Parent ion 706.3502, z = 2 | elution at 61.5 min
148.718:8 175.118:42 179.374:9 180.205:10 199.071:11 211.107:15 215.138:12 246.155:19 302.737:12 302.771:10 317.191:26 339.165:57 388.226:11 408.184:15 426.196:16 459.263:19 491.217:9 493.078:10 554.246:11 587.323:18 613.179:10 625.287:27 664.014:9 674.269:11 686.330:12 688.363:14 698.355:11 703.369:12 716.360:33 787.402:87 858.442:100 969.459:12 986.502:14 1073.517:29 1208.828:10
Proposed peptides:
- [Gln->pyro-Glu]-QVQSQAAEQAAAAR 0.99
Formula: C57H94N20O22
Monoisotopic mass: 1410.6852 Da
Matched intensity: 77%
Backbone bonds with an ion: 12 of 13
Protein: Uncharacterized protein (CHLRE_12g500400v5, A0A2K3D3B3)
Protein positions: 389-402
Organism: Chlamydomonas reinhardtii
Observed mass: 1410.686 Da
Marked peaks:
148.718 8 unassigned
175.118 42 y1+
179.374 9 unassigned
180.205 10 unassigned
199.071 11 unassigned
211.107 15 b2+
215.138 12 unassigned
246.155 19 y2+
302.737 12 unassigned
302.771 10 unassigned
317.191 26 y3+
339.165 57 b3+
388.226 11 y4+
408.184 15 b4-H2O+
426.196 16 b4+
459.263 19 y5+
491.217 9 unassigned
493.078 10 unassigned
554.246 11 b5+
587.323 18 y6+
613.179 10 unassigned
625.287 27 b6+
664.014 9 unassigned
674.269 11 unassigned
686.330 12 unassigned
688.363 14 unassigned
698.355 11 y7-H2O+
703.369 12 unassigned
716.360 33 y7+
787.402 87 y8+
858.442 100 y9+
969.459 12 y10-NH3+
986.502 14 y10+
1073.517 29 y11+
1208.828 10 unassigned

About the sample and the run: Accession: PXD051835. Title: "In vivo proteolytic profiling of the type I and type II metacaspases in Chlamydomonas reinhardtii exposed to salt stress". In terms of species, the sample is from Chlamydomonas reinhardtii. Sample conditions: material: cells; extract: N-terminal peptides enriched by strong cation exchange; mix: wild type (light label) and metacaspase mutant (heavy label). Proteolytic enzyme: trypsin. The measurements used Q Exactive HF as the mass spectrometer and HCD for fragmentation.